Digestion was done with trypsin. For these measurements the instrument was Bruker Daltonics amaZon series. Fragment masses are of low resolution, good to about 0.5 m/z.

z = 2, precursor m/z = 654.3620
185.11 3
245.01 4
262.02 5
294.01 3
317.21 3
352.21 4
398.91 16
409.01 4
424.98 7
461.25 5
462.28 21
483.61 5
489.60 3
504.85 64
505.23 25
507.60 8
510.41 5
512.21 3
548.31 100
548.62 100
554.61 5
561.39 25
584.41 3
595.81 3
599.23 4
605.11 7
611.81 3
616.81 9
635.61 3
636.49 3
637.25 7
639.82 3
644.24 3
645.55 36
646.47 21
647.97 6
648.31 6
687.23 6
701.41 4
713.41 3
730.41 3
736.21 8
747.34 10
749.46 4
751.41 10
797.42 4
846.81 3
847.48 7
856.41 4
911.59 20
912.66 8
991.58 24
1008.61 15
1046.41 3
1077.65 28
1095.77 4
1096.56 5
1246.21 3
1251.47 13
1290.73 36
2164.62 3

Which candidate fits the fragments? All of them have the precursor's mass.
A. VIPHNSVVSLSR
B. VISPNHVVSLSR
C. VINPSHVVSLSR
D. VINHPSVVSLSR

B, that is, VISPNHVVSLSR. Matches (b and y ions) = 10 for A, 15 for B, 12 for C and 10 for D.

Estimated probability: 0.99
Peak identities: 462.28 is y4 | 561.39 is y5 | 797.42 is y7 | 911.59 is y8 | 1008.61 is y9 | 504.85 is y9^2 | 1095.77 is y10 | 548.31 is y10^2 | 605.11 is y11^2 | 648.31 is b6 | 747.34 is b7 | 991.58 is y9-NH3 | 1077.65 is y10-H2O | 730.41 is b7-NH3 | 185.11 is a2 | 645.55 is p-H2O^2 | 912.66 is y8+i